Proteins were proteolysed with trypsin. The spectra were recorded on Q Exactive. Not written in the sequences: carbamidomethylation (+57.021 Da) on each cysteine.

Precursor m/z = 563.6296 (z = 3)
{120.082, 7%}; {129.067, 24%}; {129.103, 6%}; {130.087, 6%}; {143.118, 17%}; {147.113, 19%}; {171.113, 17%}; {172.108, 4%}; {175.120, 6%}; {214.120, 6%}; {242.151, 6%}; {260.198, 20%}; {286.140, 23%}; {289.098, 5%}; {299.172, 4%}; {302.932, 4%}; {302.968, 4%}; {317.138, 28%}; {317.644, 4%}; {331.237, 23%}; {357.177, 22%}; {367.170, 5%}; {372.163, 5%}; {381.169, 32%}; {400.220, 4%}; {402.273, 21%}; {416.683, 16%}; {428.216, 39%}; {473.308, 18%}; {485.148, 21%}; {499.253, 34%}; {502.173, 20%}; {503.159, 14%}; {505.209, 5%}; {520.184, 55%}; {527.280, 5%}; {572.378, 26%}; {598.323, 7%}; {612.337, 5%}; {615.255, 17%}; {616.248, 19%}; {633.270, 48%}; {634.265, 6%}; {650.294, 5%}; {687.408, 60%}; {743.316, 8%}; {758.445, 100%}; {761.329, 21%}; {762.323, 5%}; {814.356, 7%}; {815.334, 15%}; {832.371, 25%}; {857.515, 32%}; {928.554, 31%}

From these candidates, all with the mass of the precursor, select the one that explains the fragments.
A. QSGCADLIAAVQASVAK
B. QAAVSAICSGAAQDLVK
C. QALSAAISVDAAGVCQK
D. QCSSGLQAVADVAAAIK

Answer: D (QCSSGLQAVADVAAAIK).

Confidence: 0.99
Fragment assignments: 758.445 y8+ | 687.408 y7+ | 520.184 b5+ | 633.270 b6+ | 857.515 y9+ | 928.554 y10+ | 572.378 y6+ | 832.371 b8+ | 286.140 int(VAD) | 331.237 y3+ | 357.177 int(AVAD) | 402.273 y4+ | 761.329 b7+ | 260.198 y2+ | 502.173 b5-H2O+ | 616.248 b6-NH3+ | 147.113 y1+ | 473.308 y5+ | 615.255 b6-H2O+ | 143.118 int(GL-CO) | 171.113 int(GL) | 815.334 b8-NH3+ | 503.159 b5-NH3+ | 743.316 b7-H2O+ | 814.356 b8-H2O+ | 242.151 int(LQ) | 130.087 y1-NH3+ | 214.120 int(AAA) | 129.103 y1-H2O+ | 289.098 b2+ | 299.172 int(GLQ)